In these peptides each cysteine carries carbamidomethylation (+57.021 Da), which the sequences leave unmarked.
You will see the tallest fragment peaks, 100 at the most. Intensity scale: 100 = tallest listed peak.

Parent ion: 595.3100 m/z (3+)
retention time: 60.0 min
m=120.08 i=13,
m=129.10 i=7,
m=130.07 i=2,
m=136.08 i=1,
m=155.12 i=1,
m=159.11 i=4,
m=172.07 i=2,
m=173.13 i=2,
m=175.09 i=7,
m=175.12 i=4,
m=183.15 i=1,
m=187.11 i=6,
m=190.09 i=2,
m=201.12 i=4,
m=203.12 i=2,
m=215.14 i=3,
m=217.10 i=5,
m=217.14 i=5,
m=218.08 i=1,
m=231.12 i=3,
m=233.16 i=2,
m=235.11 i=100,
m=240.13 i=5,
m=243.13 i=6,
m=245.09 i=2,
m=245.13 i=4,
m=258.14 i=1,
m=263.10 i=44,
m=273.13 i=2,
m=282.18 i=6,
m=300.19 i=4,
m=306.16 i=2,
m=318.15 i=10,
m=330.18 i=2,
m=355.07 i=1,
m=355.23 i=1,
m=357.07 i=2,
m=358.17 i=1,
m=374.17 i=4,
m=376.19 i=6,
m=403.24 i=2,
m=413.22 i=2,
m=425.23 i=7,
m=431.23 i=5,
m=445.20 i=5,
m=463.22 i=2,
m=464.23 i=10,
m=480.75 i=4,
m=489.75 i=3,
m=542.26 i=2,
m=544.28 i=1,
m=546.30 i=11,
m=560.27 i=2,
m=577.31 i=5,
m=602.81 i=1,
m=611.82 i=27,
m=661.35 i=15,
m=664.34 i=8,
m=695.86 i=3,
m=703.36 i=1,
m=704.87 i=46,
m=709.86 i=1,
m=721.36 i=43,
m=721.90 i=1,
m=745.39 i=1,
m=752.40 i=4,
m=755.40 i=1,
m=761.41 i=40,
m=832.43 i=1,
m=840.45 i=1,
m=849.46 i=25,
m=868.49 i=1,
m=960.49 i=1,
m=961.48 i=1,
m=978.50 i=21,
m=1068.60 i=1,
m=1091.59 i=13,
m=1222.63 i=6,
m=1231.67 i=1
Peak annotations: y1 175.12, y2 306.16, y4 464.23, y5 577.31, y6 664.34, y7 721.36, y8 849.46, y8++ 425.23, y9 978.50, y9++ 489.75, y10 1091.59, y10++ 546.30, y11 1222.63, y11++ 611.82, y12++ 661.35, y13++ 704.87, y14++ 761.41, b2 263.10, b3 376.19, b4 463.22, y7-H2O 703.36, y8-NH3 832.43, y9-H2O 960.49, y9-NH3 961.48, y9-H2O++ 480.75, y11-H2O++ 602.81, y14-H2O++ 752.40, b2-H2O 245.09, b3-H2O 358.17, b4-H2O 445.20, b5-H2O 544.28, a2 235.11, internal SV-CO 159.11, internal LS-CO 173.13, internal SV 187.11, internal LS 201.12, internal VM-CO 203.12, internal LE-CO 215.14, internal ML-CO 217.14, internal VM 231.12, internal EK-H2O 240.13, internal LE 243.13, internal ML 245.13, internal EK 258.14, internal LSV-H2O 282.18, internal LSV 300.19, internal SVM 318.15, internal MLE 374.17, internal LSVM 431.23, imm F 120.08
ID: DFLSVMLEKGSLSAMR
Certainty: 99%
Molecular formula: C77H130N20O24S2
Error: +4.1 ppm
Intensity explained: 90%
Backbone bonds with an ion: 13 of 15
Protein match: Glutathione S-transferase kappa 1 (GSTK1, Q9Y2Q3)
Organism: Homo sapiens
Observed mass: 1782.908 Da

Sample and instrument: Sample species: Homo sapiens. enzyme=trypsin. Frag. method: HCD.